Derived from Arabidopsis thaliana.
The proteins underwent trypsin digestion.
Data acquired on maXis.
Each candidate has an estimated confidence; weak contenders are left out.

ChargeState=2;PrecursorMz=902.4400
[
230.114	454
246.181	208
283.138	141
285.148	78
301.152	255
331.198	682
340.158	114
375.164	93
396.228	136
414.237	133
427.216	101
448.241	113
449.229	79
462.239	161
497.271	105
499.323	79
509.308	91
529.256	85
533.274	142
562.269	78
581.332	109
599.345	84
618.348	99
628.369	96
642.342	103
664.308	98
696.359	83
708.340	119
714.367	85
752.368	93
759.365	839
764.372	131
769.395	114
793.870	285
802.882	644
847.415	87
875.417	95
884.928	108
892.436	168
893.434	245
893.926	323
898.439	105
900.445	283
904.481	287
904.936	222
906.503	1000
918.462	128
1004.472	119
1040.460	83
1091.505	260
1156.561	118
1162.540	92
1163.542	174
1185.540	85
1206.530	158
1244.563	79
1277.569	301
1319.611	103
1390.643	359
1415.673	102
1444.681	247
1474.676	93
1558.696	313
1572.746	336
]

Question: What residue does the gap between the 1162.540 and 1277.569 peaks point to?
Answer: A gap of 115.029 fits aspartate (D), residue mass 115.027.

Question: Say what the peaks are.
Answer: 802.882 -> y14^2, 1390.643 -> y12, 893.926 -> precursor-NH3^2, 1558.696 -> b14, 1277.569 -> y11, 900.445 -> y8-H2O, 301.152 -> b3, 893.434 -> precursor-H2O^2, 246.181 -> y2, 283.138 -> b3-H2O, 396.228 -> b4-H2O, 414.237 -> b4, 764.372 -> y7-NH3, 918.462 -> y8, 448.241 -> y4, 642.342 -> b6, 618.348 -> y6, 752.368 -> y13^2, 1162.540 -> y10, 509.308 -> b5-H2O

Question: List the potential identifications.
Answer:
1. AQTILDEDHYGLSDVK: 0.99